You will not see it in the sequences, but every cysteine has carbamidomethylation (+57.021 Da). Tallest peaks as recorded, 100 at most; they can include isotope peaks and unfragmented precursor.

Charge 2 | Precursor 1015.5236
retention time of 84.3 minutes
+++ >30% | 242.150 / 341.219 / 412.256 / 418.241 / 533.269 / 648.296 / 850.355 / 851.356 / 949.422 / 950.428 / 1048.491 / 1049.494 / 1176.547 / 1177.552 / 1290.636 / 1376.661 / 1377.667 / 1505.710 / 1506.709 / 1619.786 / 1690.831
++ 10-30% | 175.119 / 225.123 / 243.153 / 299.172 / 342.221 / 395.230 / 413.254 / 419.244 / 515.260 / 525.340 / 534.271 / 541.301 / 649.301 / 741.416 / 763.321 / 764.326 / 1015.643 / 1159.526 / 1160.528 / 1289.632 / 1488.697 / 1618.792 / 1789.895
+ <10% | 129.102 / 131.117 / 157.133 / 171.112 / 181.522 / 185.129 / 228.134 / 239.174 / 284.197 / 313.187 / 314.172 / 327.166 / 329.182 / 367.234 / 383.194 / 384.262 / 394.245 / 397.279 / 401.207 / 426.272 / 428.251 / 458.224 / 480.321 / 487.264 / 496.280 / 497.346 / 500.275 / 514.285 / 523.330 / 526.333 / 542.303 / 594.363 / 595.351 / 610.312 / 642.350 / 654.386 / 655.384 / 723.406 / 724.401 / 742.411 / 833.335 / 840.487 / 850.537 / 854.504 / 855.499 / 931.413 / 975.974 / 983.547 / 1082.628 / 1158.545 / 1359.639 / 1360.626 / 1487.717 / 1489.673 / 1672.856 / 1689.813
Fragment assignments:
175.119 → y1 +R
418.241 → y4 +GSV
533.269 → y5 +N(+0.98)
648.296 → y6 +D
763.321 → y7 +D
850.355 → y8 +S
949.422 → y9 +V
1048.491 → y10 +V
1176.547 → y11 +Q
1289.632 → y12 +L
1376.661 → y13 +S
1505.710 → y14 +E
1618.792 → y15 +I
242.150 → b2 +LQ
341.219 → b3 +V
412.256 → b4 +A
525.340 → b5 +I
654.386 → b6 +E
741.416 → b7 +S
854.504 → b8 +L
515.260 → y5-H2O
833.335 → y8-NH3
931.413 → y9-H2O
1158.545 → y11-H2O
1159.526 → y11-NH3
1359.639 → y13-NH3
225.123 → b2-NH3
394.245 → b4-H2O
395.230 → b4-NH3
723.406 → b7-H2O
384.262 → a4
497.346 → a5
157.133 → AI-CO internal
171.112 → VA internal
185.129 → AI internal
228.134 → QV internal
284.197 → VAI internal
299.172 → QVA internal
314.172 → AIE internal
329.182 → SLQ internal
428.251 → SLQV internal
458.224 → ESLQ internal
243.153 → b2 iso1
342.221 → b3 iso1
419.244 → y4 iso1
534.271 → y5 iso1
649.301 → y6 iso1
655.384 → b6 iso1
764.326 → y7 iso1
851.356 → y8 iso1
950.428 → y9 iso1
1049.494 → y10 iso1
1160.528 → y11-NH3 iso1
1177.552 → y11 iso1
1377.667 → y13 iso1
Peptide candidates:
* LQVAIESLQVVSDDN(+0.98)GSVR [very strong]
Intensity explained: 74%
Backbone bonds with an ion: 15 of 18
Species: Pisum sativum

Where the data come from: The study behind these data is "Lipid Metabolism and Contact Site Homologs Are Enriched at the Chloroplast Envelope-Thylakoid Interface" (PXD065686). The sample was sourced from Lathyrus oleraceus. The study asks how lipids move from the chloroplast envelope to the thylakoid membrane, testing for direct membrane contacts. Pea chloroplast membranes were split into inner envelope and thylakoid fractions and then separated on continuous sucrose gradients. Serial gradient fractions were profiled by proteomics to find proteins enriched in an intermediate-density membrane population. Sample conditions: material: chloroplast membrane fraction; extract: sucrose gradient membrane fraction, in-gel tryptic digest. For digestion, trypsin was used. Data were collected on Orbitrap Eclipse.